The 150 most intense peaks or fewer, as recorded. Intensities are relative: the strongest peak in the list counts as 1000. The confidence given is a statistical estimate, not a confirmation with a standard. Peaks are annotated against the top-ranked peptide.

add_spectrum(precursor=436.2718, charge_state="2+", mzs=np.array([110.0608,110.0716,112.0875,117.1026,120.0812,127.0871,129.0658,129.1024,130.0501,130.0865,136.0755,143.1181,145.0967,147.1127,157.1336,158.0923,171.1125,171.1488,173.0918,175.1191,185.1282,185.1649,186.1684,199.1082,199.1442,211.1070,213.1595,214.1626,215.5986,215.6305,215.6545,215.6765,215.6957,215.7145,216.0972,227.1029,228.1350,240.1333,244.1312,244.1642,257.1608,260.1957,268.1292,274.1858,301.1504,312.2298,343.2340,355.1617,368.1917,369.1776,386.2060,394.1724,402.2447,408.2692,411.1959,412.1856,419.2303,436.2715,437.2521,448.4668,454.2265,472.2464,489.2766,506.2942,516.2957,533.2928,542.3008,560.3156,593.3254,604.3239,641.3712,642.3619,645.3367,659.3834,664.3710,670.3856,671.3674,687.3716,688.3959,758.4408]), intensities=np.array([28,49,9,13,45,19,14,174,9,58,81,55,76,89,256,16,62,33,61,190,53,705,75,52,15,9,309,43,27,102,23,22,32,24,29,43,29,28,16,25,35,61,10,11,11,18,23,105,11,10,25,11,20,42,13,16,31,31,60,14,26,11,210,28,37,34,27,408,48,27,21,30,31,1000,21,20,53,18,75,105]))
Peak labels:
112.09 immonium R-17
143.12 int VA-28
158.09 y1-17
171.11 int VA
171.15 int VV-28
175.12 y1
185.16 a2
186.17 a2+i
199.14 int VV
213.16 b2
214.16 b2+i
216.10 int SQ
228.14 int QV
257.16 y2-17
274.19 y2
312.23 b3
386.21 int VASQ
402.24 y3
436.27 precursor^2
472.25 y4-17
489.28 y4
542.30 y5-18
560.32 y5
641.37 y6-18
642.36 y6-17
659.38 y6
758.44 y7
First choice: LVVASQVR (firm, 99%)
Mods: none
Formula: C38H70N12O11
Precursor error: +0.4 ppm
Backbone bonds with an ion: 7 of 7
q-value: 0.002
Residues the ladder does not order: none

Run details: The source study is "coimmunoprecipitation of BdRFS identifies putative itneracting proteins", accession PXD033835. The sample was obtained from Brachypodium distachyon. The study looks for proteins that interact with the Brachypodium distachyon Regulator of Stress and Flowering protein (BdRFS) in healthy leaf tissue. An N-terminally His-SUMO-tagged BdRFS, truncated by its first 45 residues to make it soluble, was used as bait for co-immunoprecipitation, and the eluted proteins were identified by LC-MS/MS. The sample: material: leaf; health: healthy; extract: co-immunoprecipitation eluate, in-gel trypsin digest. Peptides were produced with trypsin as the protease. Source instrument: Q Exactive HF. The software merged each recognised isotope cluster into one peak at charge 1.